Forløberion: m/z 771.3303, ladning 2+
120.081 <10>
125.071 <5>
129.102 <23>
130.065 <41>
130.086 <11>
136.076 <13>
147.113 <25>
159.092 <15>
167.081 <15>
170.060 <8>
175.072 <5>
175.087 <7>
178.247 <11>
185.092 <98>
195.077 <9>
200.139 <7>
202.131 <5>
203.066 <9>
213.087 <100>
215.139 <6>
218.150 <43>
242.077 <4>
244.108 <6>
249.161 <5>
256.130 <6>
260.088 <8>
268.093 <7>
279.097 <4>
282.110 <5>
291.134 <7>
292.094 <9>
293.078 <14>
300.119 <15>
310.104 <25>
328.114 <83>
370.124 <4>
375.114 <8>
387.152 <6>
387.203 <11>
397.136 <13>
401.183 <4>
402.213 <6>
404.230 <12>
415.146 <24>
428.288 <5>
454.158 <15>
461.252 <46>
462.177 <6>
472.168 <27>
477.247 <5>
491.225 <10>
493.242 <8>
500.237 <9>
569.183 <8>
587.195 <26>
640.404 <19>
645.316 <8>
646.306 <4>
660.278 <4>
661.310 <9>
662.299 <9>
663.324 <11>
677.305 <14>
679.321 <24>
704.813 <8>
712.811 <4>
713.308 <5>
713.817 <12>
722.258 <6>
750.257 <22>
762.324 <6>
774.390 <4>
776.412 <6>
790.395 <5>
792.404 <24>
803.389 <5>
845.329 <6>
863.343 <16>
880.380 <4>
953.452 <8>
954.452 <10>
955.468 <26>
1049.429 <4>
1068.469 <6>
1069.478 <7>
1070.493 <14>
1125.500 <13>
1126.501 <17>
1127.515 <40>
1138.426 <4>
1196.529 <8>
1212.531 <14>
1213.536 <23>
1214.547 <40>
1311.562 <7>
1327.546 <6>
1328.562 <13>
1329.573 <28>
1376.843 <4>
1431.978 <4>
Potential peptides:
1. DPDSGDYLW(diox)GWAK 90%
PTMs: dioxidation on W9
Precursor error: -0.6 ppm
Bonds covered: 12 of 12
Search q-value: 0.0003
Stretches of unproven order: none
What each peak is:
129.10	y1-H2O
130.09	y1-NH3
136.08	imm(Y)
147.11	y1
159.09	imm(W)
175.07	int(DS-CO)
185.09	a2
195.08	b2-H2O
200.14	y2-H2O
203.07	int(DS)
213.09	b2
218.15	y2
242.08	int(DSG-H2O)
244.11	int(GW)
260.09	int(DSG)
279.10	int(DY)
300.12	a3
310.10	b3-H2O
328.11	b3
375.11	int(DSGD)
387.15	a4
387.20	y3-NH3
397.14	b4-H2O
404.23	y3
415.15	b4
454.16	b5-H2O
461.25	y4
462.18	int(W(diox)GW)
472.17	b5
569.18	b6-H2O
587.20	b6
662.30	y5-NH3
679.32	y5
704.81	y12-H2O++
713.82	y12++
750.26	b7
762.32	prec-H2O++
792.40	y6
845.33	b8-H2O
863.34	b8
955.47	y7
1070.49	y8
1127.52	y9
1138.43	b10
1196.53	y10-H2O
1214.55	y10
1311.56	y11-H2O
1329.57	y11

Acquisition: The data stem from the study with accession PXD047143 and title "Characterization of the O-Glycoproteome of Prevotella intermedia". The specimen is from Prevotella intermedia ATCC 25611 = DSM 20706. Conditions of this sample: strain: ATCC 25611. The digestion used trypsin. Instrument = Orbitrap Fusion Lumos.